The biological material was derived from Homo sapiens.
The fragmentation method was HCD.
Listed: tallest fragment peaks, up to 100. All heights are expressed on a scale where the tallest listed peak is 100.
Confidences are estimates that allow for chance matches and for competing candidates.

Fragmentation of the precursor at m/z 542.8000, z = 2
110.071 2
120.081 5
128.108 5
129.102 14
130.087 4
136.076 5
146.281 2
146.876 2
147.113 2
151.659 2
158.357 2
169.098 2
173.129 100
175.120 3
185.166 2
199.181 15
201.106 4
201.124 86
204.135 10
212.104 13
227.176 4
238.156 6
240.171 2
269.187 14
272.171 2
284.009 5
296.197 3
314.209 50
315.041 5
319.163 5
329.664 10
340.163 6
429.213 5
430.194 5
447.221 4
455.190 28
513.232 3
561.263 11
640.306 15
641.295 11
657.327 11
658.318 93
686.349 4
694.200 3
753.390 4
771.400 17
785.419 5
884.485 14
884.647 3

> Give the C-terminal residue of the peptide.
K (lysine).

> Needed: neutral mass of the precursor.
Applying (m/z − 1.00728) × 2 yields 1083.585 Da.

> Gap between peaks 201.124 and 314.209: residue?
Measured gap 113.085 versus residue mass 113.084: a match to leucine or isoleucine (L/I).

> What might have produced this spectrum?
* SILLPNQN(+0.98)GK 0.90

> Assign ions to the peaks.
- y1-H2O, 129.102
- y1-NH3, 130.087
- y1, 147.113
- a2, 173.129
- internal IL-CO, 199.181
- b2, 201.124
- y2, 204.135
- internal PN, 212.104
- internal IL, 227.176
- b3-H2O, 296.197
- b3, 314.209
- y3, 319.163
- y6^2, 329.664
- internal PNQ, 340.163
- y4-H2O, 429.213
- y4-NH3, 430.194
- y4, 447.221
- internal PNQN(+0.98), 455.190
- y5, 561.263
- y6-NH3, 641.295
- y6, 658.318
- y7, 771.400
- y8, 884.485

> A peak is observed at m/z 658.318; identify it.
The identity of the m/z 658.318 peak is y6: the last 6 residues (PNQNGK), charge 1+.

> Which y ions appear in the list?
y1, y2, y3, y4, y5, y6, y7 and y8.